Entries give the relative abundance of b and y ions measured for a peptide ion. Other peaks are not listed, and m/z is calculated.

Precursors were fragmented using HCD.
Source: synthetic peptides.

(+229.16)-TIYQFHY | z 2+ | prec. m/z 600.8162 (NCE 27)
[182.081,0.020] <y1>
[319.140,0.360] <y2>
[331.218,0.030] <b1>
[444.302,0.070] <b2>
[466.208,0.070] <y3>
[510.279,0.560] <b6^2>
[594.267,0.020] <y4>
[607.365,0.130] <b3>
[735.424,0.510] <b4>
[757.330,0.010] <y5>
[870.414,0.010] <y6>
[882.492,1.000] <b5>
[1019.551,0.010] <b6>

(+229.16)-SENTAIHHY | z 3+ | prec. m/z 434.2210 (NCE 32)
[182.081,0.160] <y1>
[228.603,0.040] <y3^2>
[285.145,0.070] <y4^2>
[317.202,0.180] <b1>
[319.140,0.990] <y2>
[320.664,0.030] <y5^2>
[371.188,0.020] <y6^2>
[446.245,0.820] <b2>
[456.199,0.420] <y3>
[491.761,0.020] <b7^2>
[560.288,1.000] <b3>
[569.283,0.290] <y4>
[640.320,0.220] <y5>
[661.335,0.470] <b4>
[732.373,0.200] <b5>
[741.368,0.040] <y6>
[845.457,0.080] <b6>
[982.516,0.030] <b7>

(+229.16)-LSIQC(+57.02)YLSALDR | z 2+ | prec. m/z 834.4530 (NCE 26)
[175.119,1.000] <y1>
[290.146,0.050] <y2>
[343.254,0.580] <b1>
[403.230,0.030] <y3>
[430.286,0.200] <b2>
[474.267,0.050] <y4>
[543.370,0.230] <b3>
[561.299,0.100] <y5>
[671.429,0.150] <b4>
[674.383,0.050] <y6>
[831.460,0.100] <b5>
[837.446,0.080] <y7>
[994.523,0.110] <b6>
[997.477,0.110] <y8>
[1107.607,0.130] <b7>
[1125.536,0.200] <y9>
[1194.639,0.080] <b8>
[1325.652,0.400] <y11>
[1378.760,0.050] <b10>
[1493.787,0.420] <b11>

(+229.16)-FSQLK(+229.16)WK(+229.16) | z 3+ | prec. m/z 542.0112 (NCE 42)
[376.276,0.950] <y1>
[377.239,0.560] <b1>
[460.310,0.180] <y3^2>
[464.271,0.360] <b2>
[516.852,0.150] <y4^2>
[531.839,0.370] <b5^2>
[562.355,1.000] <y2>
[580.881,0.110] <y5^2>
[592.329,0.620] <b3>
[624.397,0.480] <y6^2>
[705.413,0.320] <b4>
[919.613,0.080] <y3>
[1032.697,0.050] <y4>
[1062.671,0.030] <b5>

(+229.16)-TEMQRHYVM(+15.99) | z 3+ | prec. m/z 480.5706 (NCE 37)
[166.053,0.480] <y1>
[265.122,0.090] <y2>
[331.218,0.060] <b1>
[438.234,0.740] <b5^2>
[460.260,0.230] <b2>
[506.763,1.000] <b6^2>
[588.295,0.550] <b7^2>
[591.301,0.110] <b3>
[637.829,0.050] <b8^2>
[719.360,0.120] <b4>
[875.461,0.160] <b5>
[1012.520,0.040] <b6>

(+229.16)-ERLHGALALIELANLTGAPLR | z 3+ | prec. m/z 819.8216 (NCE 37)
[175.119,0.210] <y1>
[288.203,0.010] <y2>
[359.213,0.020] <b1>
[383.232,0.030] <b4^2>
[385.256,0.100] <y3>
[411.743,0.060] <b5^2>
[447.261,0.300] <b6^2>
[503.803,0.550] <b7^2>
[513.314,0.130] <y5>
[515.314,0.030] <b2>
[539.322,1.000] <b8^2>
[595.864,0.710] <b9^2>
[614.362,0.200] <y6>
[628.398,0.010] <b3>
[652.406,0.230] <b10^2>
[716.927,0.430] <b11^2>
[727.446,0.110] <y7>
[765.457,0.030] <b4>
[773.469,0.100] <b12^2>
[808.988,0.040] <b13^2>
[822.478,0.020] <b5>
[841.489,0.240] <y8>
[866.009,0.050] <b14^2>
[893.515,0.050] <b6>
[912.526,0.310] <y9>
[922.551,0.010] <b15^2>
[1006.600,0.050] <b7>
[1025.610,0.230] <y10>
[1077.637,0.110] <b8>
[1154.653,0.250] <y11>
[1190.721,0.090] <b9>
[1267.737,0.140] <y12>
[1303.805,0.020] <b10>
[1380.821,0.050] <y13>
[1432.847,0.040] <b11>
[1451.858,0.030] <y14>

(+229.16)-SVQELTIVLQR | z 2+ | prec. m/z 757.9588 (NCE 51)
[175.119,0.620] <y1>
[303.178,0.100] <y2>
[317.202,0.750] <b1>
[416.271,0.610] <b2>
[515.330,0.060] <y4>
[544.329,0.650] <b3>
[628.414,0.020] <y5>
[673.372,1.000] <b4>
[729.462,0.020] <y6>
[786.456,0.310] <b5>
[842.546,0.030] <y7>
[887.504,0.150] <b6>
[971.588,0.010] <y8>

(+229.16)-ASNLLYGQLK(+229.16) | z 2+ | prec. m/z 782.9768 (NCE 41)
[301.207,0.380] <b1>
[376.276,0.600] <y1>
[388.239,0.310] <b2>
[489.360,0.290] <y2>
[502.282,1.000] <b3>
[615.366,0.890] <b4>
[617.418,0.100] <y3>
[674.440,0.400] <y4>
[728.450,0.630] <b5>
[837.503,0.320] <y5>
[891.514,0.190] <b6>
[948.535,0.130] <b7>
[950.587,0.140] <y6>
[1063.671,0.040] <y7>
[1076.594,0.130] <b8>
[1177.714,0.030] <y8>
[1189.678,0.030] <b9>
[1264.746,0.040] <y9>

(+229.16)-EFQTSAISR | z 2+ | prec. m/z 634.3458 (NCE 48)
[175.119,1.000] <y1>
[262.151,0.240] <y2>
[317.680,0.070] <y6^2>
[359.213,0.900] <b1>
[375.235,0.090] <y3>
[446.272,0.100] <y4>
[506.281,0.610] <b2>
[533.304,0.110] <y5>
[634.340,0.680] <b3>
[735.387,0.250] <b4>
[762.410,0.060] <y7>
[822.419,0.300] <b5>
[893.457,0.090] <b6>
[909.479,0.120] <y8>

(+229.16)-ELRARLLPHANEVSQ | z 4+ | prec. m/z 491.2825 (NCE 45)
[147.076,0.656] <y1>
[234.108,0.396] <y2>
[285.850,0.094] <b5^3>
[314.703,0.062] <b3^2>
[323.545,0.052] <b6^3>
[350.221,0.010] <b4^2>
[359.213,0.323] <b1>
[361.240,0.115] <b7^3>
[393.591,0.448] <b8^3>
[428.272,0.156] <b5^2>
[439.277,1.000] <b9^3>
[462.956,0.271] <b10^3>
[472.297,0.052] <b2>
[484.814,0.073] <b6^2>
[500.970,0.573] <b11^3>
[541.356,0.146] <b7^2>
[543.984,0.062] <b12^3>
[589.882,0.260] <b8^2>
[628.398,0.021] <b3>
[658.412,0.156] <b9^2>
[693.930,0.021] <b10^2>
[699.435,0.010] <b4>
[750.952,0.042] <b11^2>
[1178.757,0.010] <b8>

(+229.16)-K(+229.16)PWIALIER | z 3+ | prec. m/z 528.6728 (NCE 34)
[175.119,0.480] <y1>
[294.218,1.000] <b1^2>
[304.162,0.020] <y2>
[342.744,0.030] <b2^2>
[417.246,0.020] <y3>
[435.784,0.150] <b3^2>
[492.326,0.210] <b4^2>
[499.295,0.130] <y8^2>
[527.844,0.270] <b5^2>
[530.330,0.040] <y4>
[584.386,0.370] <b6^2>
[587.428,0.140] <b1>
[601.367,0.130] <y5>
[640.928,0.140] <b7^2>
[705.450,0.180] <b8^2>
[714.451,0.390] <y6>
[900.530,0.030] <y7>
[997.583,0.190] <y8>

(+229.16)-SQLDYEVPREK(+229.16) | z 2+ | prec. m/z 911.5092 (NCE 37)
[317.202,0.300] <b1>
[376.276,0.190] <y1>
[429.274,0.070] <y5^2>
[445.261,0.360] <b2>
[493.795,0.010] <y6^2>
[505.318,0.090] <y2>
[558.345,0.180] <b3>
[575.327,0.490] <y7^2>
[632.840,0.030] <y8^2>
[659.354,0.070] <b9^2>
[673.372,0.940] <b4>
[689.382,0.020] <y9^2>
[723.875,0.070] <b10^2>
[753.412,0.070] <y10^2>
[758.472,0.430] <y4>
[836.435,0.160] <b5>
[857.541,0.410] <y5>
[965.478,0.530] <b6>
[986.583,0.140] <y6>
[1064.546,0.300] <b7>
[1149.646,1.000] <y7>
[1161.599,0.010] <b8>
[1264.673,0.270] <y8>
[1317.700,0.030] <b9>
[1377.758,0.180] <y9>
[1446.743,0.030] <b10>
[1505.816,0.110] <y10>